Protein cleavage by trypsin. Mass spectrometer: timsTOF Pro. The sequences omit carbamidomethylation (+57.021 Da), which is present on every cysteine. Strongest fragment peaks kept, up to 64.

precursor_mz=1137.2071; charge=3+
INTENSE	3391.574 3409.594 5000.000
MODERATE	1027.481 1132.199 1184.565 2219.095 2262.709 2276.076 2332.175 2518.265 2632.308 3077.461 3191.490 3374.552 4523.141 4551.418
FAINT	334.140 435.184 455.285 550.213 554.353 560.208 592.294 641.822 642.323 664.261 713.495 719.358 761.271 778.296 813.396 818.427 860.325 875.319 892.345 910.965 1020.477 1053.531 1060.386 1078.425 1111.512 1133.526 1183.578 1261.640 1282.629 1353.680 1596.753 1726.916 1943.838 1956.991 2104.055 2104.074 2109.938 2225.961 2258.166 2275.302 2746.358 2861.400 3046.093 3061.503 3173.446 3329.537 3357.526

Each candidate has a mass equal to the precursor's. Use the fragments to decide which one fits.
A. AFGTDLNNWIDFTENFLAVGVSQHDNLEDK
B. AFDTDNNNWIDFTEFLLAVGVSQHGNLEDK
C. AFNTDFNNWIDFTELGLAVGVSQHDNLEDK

(B)
Ion types: b and y; matched: 2 for A, 23 for B and 4 for C.

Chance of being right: 0.99
Matched peaks:
b3	334.140
b4	435.184
b5	550.213
y11²⁺	592.294
y12²⁺	641.822
y12²⁺ M+1	642.323
b6	664.261
b7-NH3	761.271
b7	778.296
b8-NH3	875.319
b8	892.345
y9	1027.481
b9	1078.425
y11	1183.578
y12	1282.629
y13	1353.680
y16	1726.916
b16	1943.838
y18	1956.991
y19	2104.074
b18-H2O	2109.938
y20	2219.095
y21	2332.175
y22	2518.265
y23	2632.308
y24	2746.358
y28-H2O	3173.446
y28	3191.490
p	3409.594